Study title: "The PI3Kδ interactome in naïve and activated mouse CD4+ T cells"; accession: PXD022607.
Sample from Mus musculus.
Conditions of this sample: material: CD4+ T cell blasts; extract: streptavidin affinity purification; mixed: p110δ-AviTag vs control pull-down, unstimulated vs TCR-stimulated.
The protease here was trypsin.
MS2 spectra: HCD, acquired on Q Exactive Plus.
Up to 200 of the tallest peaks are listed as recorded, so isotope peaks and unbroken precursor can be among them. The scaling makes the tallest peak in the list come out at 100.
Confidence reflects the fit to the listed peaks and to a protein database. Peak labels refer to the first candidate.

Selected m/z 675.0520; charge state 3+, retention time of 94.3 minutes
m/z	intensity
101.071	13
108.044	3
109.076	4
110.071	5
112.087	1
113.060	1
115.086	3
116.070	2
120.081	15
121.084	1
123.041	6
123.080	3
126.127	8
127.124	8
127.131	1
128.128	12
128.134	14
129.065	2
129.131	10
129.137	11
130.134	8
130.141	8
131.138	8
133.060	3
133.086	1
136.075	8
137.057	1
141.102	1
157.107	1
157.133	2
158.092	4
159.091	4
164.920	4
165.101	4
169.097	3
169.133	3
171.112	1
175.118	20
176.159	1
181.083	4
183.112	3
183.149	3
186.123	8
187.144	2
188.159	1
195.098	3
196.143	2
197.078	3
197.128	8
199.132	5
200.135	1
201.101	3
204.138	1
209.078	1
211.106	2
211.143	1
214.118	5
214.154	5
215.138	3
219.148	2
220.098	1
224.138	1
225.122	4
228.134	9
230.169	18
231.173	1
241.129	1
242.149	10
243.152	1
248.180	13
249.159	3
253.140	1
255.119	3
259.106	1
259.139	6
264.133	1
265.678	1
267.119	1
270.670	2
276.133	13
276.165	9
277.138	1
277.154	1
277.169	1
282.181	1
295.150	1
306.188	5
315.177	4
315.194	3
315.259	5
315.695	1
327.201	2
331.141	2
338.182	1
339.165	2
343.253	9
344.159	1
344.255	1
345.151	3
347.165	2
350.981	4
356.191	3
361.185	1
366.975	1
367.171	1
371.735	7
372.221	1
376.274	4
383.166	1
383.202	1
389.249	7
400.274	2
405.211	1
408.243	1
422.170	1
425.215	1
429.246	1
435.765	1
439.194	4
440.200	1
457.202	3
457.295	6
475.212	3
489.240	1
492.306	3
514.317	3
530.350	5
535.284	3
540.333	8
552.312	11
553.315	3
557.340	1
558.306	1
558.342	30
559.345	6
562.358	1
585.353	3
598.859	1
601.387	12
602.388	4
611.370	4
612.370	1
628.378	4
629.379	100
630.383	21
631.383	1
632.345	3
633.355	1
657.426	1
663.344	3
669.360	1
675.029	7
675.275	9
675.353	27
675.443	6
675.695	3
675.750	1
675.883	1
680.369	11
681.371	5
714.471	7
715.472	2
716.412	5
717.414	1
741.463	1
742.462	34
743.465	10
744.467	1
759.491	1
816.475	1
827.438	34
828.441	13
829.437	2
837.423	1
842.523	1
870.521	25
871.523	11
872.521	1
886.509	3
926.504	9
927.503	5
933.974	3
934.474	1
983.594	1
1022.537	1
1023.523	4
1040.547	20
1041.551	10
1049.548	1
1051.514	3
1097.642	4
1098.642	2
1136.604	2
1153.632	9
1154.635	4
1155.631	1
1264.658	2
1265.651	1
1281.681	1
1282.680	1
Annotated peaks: 101.07 imm. Q, 112.09 imm. R-NH3, 120.08 imm. F, 121.08 imm. F 13C, 126.13 reporter ion, 127.12 reporter ion, 127.13 reporter ion, 128.13 reporter ion, 128.13 reporter ion, 129.13 reporter ion, 129.14 reporter ion, 130.13 reporter ion, 130.14 reporter ion, 131.14 reporter ion, 136.08 imm. Y, 157.11 y1-H2O+, 158.09 y1-NH3+, 175.12 y1+, 186.12 y3-H2O++, 187.14 int(LT-CO), 197.13 int(LT-H2O), 214.12 int(NV), 214.15 int(IQ-CO), 215.14 int(LT), 228.13 int(LN), 230.17 cleaved tag, 231.17 cleaved tag 13C, 242.15 int(IQ), 243.15 int(IQ) 13C, 249.16 int(YL-CO), 259.14 y2-NH3+, 276.13 int(FQ), 276.17 y2+, 277.14 int(FQ) 13C, 277.15 int(YL), 277.17 y2+ 13C, 315.26 a1+, 327.20 int(LNV), 343.25 b1+, 344.26 b1+ 13C, 356.19 int(QLN), 361.19 int(NVF), 372.22 y3-NH3+, 389.25 y3+, 400.27 b2+, 405.21 int(QYL), 439.19 int(FQY), 440.20 int(FQY) 13C, 457.30 b3+, 489.24 int(NVFQ), 530.35 a4+, 535.28 y4-NH3+, 540.33 b4-H2O+, 552.31 y4+, 553.32 y4+ 13C, 558.34 b4+, 559.35 b4+ 13C, 601.39 a5+, 602.39 a5+ 13C, 611.37 b5-H2O+, 612.37 b5-H2O+ 13C, 629.38 b5+, 630.38 b5+ 13C, 631.38 b5+ 13C2, 632.35 y10-H2O++, 663.34 y5-NH3+, 680.37 y5+, 681.37 y5+ 13C, 714.47 a6+, 715.47 a6+ 13C, 742.46 b6+, 743.47 b6+ 13C, 744.47 b6+ 13C2, 827.44 y6+, 828.44 y6+ 13C, 842.52 a7+, 870.52 b7+, 871.52 b7+ 13C, 872.52 b7+ 13C2, 926.50 y7+, 927.50 y7+ 13C, 1022.54 y8-H2O+, 1023.52 y8-NH3+, 1040.55 y8+, 1041.55 y8+ 13C, 1097.64 b9+, 1098.64 b9+ 13C, 1136.60 y9-NH3+, 1153.63 y9+, 1154.64 y9+ 13C, 1155.63 y9+ 13C2, 1264.66 y10-NH3+, 1265.65 y10-NH3+ 13C, 1281.68 y10+, 1282.68 y10+ 13C
Proposed peptides:
- [TMT6plex]-IGGTAIQLNVFQYLTR | firm, 99%
Modifications: a TMT 6/10/11-plex tag on the N-terminus
Mass error: -6.1 ppm
Source protein: Nucleoporin NUP188 (Nup188, Q6ZQH8)
Location: 345-360
Order not fixed by the main ion series: none